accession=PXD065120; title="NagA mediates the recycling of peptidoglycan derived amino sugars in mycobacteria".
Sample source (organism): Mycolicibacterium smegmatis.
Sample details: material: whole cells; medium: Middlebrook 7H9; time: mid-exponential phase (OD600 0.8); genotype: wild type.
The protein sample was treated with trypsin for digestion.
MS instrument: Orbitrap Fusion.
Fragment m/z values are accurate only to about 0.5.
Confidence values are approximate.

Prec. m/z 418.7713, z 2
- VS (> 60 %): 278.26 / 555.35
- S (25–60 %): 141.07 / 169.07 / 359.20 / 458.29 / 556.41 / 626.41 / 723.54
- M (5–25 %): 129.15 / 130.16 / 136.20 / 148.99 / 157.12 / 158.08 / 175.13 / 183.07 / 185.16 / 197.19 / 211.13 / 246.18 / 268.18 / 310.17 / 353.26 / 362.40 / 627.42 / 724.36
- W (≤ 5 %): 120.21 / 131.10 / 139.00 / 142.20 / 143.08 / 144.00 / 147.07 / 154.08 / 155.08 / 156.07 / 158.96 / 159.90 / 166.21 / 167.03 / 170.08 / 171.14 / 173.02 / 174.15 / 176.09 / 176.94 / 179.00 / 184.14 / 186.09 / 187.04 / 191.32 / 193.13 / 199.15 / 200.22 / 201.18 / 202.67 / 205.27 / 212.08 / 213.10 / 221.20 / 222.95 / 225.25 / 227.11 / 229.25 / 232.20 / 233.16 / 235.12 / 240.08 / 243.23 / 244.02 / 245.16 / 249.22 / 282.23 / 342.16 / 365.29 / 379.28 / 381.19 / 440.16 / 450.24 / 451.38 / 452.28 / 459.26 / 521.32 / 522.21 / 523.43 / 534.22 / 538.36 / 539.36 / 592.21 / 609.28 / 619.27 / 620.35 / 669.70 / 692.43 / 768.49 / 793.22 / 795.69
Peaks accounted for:
157.12	y1-H2O+
175.13	y1+
183.07	a2+
211.13	b2+
246.18	y2+
278.26	y5++
282.23	b3+
359.20	y3+
379.28	b4+
458.29	y4+
459.26	y4+ M+1
538.36	y5-NH3+
555.35	y5+
556.41	y5+ M+1
626.41	y6+
627.42	y6+ M+1
723.54	y7+
724.36	y7+ M+1
First choice: LPAPVIAR
Estimated confidence: secure
Monoisotopic mass: 835.5280 Da
Bond coverage: 7 of 7
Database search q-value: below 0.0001
Species: Mycolicibacterium smegmatis
Stretches of unproven order: none